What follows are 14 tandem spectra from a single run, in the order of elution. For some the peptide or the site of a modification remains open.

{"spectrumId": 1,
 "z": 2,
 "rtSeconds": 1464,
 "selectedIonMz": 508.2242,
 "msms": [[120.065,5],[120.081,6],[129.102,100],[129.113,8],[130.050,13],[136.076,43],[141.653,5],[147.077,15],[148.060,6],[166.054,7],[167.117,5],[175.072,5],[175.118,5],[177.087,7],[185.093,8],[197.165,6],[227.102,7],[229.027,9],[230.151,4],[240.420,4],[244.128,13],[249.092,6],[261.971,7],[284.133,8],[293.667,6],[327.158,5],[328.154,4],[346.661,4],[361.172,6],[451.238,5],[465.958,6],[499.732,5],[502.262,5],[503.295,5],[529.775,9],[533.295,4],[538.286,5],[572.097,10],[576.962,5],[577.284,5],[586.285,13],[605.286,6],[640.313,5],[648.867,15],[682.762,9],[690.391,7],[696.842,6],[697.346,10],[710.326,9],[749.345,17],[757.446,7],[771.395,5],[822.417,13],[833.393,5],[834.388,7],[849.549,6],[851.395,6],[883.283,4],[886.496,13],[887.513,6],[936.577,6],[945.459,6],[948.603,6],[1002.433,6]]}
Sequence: KDVDGAYM[Oxidation]T
Estimated confidence: highly likely
Competing matches: none found
Chemical formula: C42H66N10O17S; Neutral mass: 1014.434 Da
Peak assignments: 120.065 is y1 | 244.128 is b2 | 586.285 is b6 | 749.345 is b7 | 249.092 is y2-H2O | 227.102 is b2-NH3 | 136.076 is imm. Y

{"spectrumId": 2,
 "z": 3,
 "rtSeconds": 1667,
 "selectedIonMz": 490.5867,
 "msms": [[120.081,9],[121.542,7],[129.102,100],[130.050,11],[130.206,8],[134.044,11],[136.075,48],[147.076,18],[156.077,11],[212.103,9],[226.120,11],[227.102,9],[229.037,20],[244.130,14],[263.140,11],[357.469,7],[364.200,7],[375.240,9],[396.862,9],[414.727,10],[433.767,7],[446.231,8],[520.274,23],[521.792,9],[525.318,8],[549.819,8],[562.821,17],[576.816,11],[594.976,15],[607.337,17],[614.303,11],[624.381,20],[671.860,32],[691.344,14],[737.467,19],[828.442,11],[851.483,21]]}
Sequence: KGYRSVHPNLPSD
Estimated confidence: highly likely
Competing matches: none found
Chemical formula: C64H100N20O20; Neutral mass: 1468.738 Da
Peak assignments: 134.044 is y1 | 828.442 is b7 | 414.727 is b7^2 | 520.274 is b9^2 | 576.816 is b10^2 | 136.075 is imm. Y

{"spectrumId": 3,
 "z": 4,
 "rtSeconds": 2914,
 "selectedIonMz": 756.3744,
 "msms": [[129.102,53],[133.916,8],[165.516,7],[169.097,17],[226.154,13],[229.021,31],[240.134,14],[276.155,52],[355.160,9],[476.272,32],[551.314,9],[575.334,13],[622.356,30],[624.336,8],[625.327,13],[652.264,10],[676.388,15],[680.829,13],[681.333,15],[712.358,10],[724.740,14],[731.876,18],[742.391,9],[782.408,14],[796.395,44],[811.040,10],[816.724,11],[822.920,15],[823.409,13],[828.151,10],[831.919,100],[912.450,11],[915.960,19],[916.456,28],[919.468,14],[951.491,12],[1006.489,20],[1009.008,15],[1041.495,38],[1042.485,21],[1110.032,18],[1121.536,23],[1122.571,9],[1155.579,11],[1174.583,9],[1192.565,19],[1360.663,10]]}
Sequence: unknown
Neutral mass: 3021.468 Da

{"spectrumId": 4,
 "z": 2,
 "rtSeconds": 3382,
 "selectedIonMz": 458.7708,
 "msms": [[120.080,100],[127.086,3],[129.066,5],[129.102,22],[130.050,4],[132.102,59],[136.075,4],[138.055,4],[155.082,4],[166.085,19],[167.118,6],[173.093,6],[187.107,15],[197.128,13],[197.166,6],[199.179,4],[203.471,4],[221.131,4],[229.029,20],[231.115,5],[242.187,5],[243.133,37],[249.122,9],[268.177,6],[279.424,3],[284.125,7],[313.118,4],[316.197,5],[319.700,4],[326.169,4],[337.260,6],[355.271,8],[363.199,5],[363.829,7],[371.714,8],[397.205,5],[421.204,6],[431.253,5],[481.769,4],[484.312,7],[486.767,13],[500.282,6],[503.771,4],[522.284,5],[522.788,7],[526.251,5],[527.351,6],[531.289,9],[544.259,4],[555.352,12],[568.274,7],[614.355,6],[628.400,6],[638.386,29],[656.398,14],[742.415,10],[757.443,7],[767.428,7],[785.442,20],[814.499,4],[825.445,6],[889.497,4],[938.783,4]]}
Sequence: KLLEATEL
Estimated confidence: almost certain
Competing matches: none found
Chemical formula: C41H73N9O14; Neutral mass: 915.527 Da
Peak assignments: 132.102 is y1 | 242.187 is b2 | 355.271 is b3 | 484.312 is b4 | 555.352 is b5 | 656.398 is b6 | 785.442 is b7 | 243.133 is y2-H2O | 544.259 is y5-H2O | 337.260 is b3-H2O | 638.386 is b6-H2O | 319.700 is b6-H2O^2 | 767.428 is b7-H2O | 628.400 is a6 | 757.443 is a7

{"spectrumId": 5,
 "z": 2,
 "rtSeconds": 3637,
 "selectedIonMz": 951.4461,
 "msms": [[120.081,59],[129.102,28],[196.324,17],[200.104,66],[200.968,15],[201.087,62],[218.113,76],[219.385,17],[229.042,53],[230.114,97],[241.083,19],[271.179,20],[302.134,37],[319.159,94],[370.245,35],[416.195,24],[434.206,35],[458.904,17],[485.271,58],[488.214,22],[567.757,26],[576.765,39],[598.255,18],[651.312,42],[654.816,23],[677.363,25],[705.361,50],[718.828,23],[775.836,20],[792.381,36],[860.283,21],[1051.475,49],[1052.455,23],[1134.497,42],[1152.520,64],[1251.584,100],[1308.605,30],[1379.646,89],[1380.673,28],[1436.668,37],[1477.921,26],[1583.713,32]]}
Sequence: unknown
Neutral mass: 1900.878 Da

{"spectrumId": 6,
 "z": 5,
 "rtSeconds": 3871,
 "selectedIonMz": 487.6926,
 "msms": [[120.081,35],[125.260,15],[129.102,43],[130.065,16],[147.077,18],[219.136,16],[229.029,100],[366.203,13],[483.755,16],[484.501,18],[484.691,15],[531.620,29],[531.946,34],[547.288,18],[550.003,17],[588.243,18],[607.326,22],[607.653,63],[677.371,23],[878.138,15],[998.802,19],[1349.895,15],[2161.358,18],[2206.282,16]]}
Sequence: no reliable match
Neutral mass: 2433.427 Da

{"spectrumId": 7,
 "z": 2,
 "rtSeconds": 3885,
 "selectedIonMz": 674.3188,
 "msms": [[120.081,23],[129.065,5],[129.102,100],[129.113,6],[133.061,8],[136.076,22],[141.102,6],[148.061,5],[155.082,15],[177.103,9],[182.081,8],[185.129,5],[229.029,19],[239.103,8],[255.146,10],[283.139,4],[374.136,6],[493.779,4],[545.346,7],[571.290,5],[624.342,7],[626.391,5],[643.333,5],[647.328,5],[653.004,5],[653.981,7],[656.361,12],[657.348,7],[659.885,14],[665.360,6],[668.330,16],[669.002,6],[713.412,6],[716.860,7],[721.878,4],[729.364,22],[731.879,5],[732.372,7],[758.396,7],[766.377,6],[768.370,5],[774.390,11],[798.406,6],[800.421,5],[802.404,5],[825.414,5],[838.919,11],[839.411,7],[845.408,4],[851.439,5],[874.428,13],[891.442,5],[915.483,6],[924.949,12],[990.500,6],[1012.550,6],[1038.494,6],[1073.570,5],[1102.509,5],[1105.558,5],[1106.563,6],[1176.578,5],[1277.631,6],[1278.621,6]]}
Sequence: no reliable match
Neutral mass: 1346.623 Da

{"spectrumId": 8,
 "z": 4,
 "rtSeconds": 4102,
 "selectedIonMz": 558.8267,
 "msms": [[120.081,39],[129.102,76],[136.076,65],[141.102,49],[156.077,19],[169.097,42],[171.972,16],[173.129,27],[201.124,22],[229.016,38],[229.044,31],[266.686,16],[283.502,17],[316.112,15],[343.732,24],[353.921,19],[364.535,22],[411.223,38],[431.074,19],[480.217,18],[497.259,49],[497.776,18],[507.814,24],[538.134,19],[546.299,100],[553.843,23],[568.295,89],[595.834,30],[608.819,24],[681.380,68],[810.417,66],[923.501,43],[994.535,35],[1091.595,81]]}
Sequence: no reliable match
Neutral mass: 2231.278 Da

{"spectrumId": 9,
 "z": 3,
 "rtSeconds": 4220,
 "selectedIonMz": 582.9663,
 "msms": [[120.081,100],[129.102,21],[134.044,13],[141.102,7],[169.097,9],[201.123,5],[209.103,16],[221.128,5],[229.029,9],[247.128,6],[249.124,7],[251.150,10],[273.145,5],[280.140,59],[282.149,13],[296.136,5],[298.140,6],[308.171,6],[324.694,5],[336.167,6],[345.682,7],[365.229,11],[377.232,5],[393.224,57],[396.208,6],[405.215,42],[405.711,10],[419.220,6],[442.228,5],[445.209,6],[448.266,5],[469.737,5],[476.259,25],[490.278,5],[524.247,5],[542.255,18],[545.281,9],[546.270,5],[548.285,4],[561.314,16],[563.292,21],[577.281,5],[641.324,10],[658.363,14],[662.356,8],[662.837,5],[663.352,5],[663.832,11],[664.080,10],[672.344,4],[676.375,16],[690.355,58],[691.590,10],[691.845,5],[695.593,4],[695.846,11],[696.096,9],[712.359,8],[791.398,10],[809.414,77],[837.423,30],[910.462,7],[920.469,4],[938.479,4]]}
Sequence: AAHLPAEFTPAVHASLD
Estimated confidence: highly likely
Competing matches: none found
Chemical formula: C79H119N21O24; Neutral mass: 1745.877 Da
Peak assignments: 134.044 is y1 | 247.128 is y2 | 542.255 is y5 | 641.324 is y6 | 712.359 is y7 | 809.414 is y8 | 405.215 is y8^2 | 910.462 is y9 | 280.140 is b3 | 393.224 is b4 | 490.278 is b5 | 561.314 is b6 | 690.355 is b7 | 345.682 is b7^2 | 837.423 is b8 | 419.220 is b8^2 | 938.479 is b9 | 469.737 is b9^2 | 524.247 is y5-H2O | 791.398 is y8-H2O | 396.208 is y8-H2O^2 | 672.344 is b7-H2O | 920.469 is b9-H2O | 662.837 is b13-H2O^2 | 365.229 is a4 | 662.356 is a7 | 141.102 is PA-CO internal | 169.097 is PA internal | 201.123 is SL internal | 209.103 is AH internal | 221.128 is FT-CO internal | 249.124 is FT internal | 251.150 is HL internal | 296.136 is HAS internal | 298.140 is PAE internal | 308.171 is AVH internal | 445.209 is PAEF internal | 476.259 is PAVHA internal | 563.292 is PAVHAS internal | 120.081 is imm. F

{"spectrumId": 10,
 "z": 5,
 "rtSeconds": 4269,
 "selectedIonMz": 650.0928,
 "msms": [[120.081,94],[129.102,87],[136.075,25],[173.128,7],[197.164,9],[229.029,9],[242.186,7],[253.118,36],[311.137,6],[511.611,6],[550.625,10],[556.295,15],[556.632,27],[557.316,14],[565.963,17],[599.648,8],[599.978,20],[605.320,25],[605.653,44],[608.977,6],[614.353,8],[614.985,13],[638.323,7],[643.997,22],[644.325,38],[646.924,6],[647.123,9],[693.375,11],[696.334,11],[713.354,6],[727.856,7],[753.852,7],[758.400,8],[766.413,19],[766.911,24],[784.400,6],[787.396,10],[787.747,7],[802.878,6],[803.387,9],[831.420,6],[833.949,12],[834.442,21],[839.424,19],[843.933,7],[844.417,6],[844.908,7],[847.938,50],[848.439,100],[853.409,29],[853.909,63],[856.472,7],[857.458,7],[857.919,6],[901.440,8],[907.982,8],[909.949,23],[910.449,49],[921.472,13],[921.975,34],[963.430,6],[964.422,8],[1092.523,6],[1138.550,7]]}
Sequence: none found
Neutral mass: 3245.428 Da

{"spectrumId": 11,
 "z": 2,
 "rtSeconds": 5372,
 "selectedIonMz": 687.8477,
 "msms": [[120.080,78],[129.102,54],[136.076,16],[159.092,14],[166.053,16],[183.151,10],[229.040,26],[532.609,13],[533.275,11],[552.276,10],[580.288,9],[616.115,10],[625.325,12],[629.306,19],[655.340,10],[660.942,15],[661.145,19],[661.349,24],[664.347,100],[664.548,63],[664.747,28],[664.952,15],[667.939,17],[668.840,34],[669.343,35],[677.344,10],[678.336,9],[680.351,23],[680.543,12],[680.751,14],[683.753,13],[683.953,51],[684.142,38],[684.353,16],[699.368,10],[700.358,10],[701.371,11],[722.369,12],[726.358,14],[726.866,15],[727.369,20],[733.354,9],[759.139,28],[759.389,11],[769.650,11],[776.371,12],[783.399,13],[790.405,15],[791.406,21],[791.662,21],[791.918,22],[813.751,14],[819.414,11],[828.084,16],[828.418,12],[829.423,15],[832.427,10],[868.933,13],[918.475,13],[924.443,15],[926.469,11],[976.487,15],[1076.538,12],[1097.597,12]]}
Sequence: no reliable match
Neutral mass: 1373.681 Da

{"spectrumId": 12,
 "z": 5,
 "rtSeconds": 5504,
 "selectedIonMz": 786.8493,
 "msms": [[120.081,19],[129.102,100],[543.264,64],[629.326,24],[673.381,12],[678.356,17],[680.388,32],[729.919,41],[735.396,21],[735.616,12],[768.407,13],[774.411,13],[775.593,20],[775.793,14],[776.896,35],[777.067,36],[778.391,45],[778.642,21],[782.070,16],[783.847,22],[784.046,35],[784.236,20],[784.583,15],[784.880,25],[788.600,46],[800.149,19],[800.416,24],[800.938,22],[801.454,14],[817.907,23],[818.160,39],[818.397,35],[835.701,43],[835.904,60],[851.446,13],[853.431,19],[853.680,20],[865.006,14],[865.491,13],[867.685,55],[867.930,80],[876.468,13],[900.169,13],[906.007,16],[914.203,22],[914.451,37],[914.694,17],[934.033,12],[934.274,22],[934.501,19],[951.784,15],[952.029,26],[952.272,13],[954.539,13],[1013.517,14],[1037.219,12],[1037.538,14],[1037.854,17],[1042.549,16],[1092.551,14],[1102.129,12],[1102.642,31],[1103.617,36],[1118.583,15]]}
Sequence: KALGVGFATRQVGNVTKPTVIISQEGDKVVIRTLSTF
Estimated confidence: about even
Competing matches: none found
Neutral mass: 3929.210 Da
Peak assignments: 1102.129 is y20^2 | 954.539 is b19-H2O^2 | 120.081 is imm. F

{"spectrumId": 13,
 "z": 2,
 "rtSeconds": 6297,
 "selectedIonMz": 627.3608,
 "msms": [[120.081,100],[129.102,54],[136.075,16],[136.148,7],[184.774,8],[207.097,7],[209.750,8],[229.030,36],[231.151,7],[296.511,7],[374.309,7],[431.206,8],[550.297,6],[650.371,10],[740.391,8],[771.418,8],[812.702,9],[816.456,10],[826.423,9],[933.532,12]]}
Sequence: unassigned
Neutral mass: 1252.707 Da

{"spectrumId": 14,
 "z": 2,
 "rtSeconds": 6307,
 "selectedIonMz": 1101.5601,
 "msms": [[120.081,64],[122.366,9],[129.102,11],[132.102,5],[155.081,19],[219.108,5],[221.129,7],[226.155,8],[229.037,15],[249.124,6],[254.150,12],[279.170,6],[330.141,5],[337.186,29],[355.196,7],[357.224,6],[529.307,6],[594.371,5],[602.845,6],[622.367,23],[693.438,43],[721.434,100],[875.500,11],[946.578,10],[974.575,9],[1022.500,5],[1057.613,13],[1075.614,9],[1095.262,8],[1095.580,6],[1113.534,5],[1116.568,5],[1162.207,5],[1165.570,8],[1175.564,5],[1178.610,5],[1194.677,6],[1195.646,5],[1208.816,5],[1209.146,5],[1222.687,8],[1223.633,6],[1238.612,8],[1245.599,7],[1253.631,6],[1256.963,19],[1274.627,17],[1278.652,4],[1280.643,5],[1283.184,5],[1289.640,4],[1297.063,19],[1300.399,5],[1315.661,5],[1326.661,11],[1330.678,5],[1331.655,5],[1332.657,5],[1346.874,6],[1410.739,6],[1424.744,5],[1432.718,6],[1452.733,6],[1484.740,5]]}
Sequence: KVNESSLNWPQLENIGNFI
Estimated confidence: less likely
Competing matches: ESNHERRLRSLTISASGSTT (less likely)
Neutral mass: 2201.106 Da
Peak assignments, taking the likeliest candidate: 132.102 is y1 | 279.170 is y2 | 1330.678 is y11 | 120.081 is imm. F

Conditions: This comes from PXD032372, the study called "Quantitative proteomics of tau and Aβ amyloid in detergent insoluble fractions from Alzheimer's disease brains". Sample organism: Homo sapiens. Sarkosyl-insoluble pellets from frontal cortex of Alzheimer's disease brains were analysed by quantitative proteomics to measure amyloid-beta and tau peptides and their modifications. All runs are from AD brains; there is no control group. The sample: material: frontal cortex; clinical group: Alzheimer's disease. The protease used was Lys-N. The spectra come from Orbitrap Eclipse, and fragmentation was by HCD.